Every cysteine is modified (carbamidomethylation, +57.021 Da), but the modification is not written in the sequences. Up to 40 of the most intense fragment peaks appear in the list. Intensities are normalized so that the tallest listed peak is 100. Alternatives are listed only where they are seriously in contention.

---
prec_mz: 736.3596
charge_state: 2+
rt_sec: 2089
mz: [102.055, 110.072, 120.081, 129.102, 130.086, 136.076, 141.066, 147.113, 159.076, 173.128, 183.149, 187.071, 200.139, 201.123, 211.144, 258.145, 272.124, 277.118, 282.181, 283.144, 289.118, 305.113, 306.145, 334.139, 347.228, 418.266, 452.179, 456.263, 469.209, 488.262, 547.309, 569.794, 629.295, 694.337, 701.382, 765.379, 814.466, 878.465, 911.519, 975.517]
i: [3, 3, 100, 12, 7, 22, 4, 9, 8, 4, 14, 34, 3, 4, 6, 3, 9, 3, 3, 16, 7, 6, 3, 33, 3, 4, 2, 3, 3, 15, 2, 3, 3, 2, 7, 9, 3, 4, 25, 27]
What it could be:
  GEFYPIAM(+15.99)EASLK 0.99
PTMs: oxidation on M8 | Calculated monoisotopic mass: 1470.7065 Da | Intensity explained: 87% | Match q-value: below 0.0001 | Measured neutral mass: 1470.705 Da
What each peak is:
  147.113 y1
  347.228 y3
  418.266 y4
  547.309 y5
  694.337 y6
  765.379 y7
  878.465 y8
  975.517 y9
  488.262 y9²⁺
  569.794 y10²⁺
  187.071 b2
  334.139 b3
  129.102 y1-H2O
  130.086 y1-NH3
  701.382 y7-CH4SO
  814.466 y8-CH4SO
  911.519 y9-CH4SO
  456.263 y9-CH4SO²⁺
  159.076 a2
  306.145 a3
  173.128 internal SL-CO
  183.149 internal PI-CO
  201.123 internal SL
  211.144 internal PI
  277.118 internal EF
  282.181 internal PIA
  629.295 internal PIAM(+15.99)EA
  102.055 immonium E
  120.081 immonium F
  136.076 immonium Y

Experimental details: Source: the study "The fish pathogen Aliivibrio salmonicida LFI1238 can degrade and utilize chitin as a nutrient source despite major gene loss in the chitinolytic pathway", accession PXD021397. The sample analysed here came from Aliivibrio salmonicida LFI1238. Recorded for this sample: strain: LFI1238; medium: minimal medium with 1% beta-chitin as sole carbon source; time: mid-exponential phase. Enzyme: trypsin. Acquisition: HCD on Q Exactive.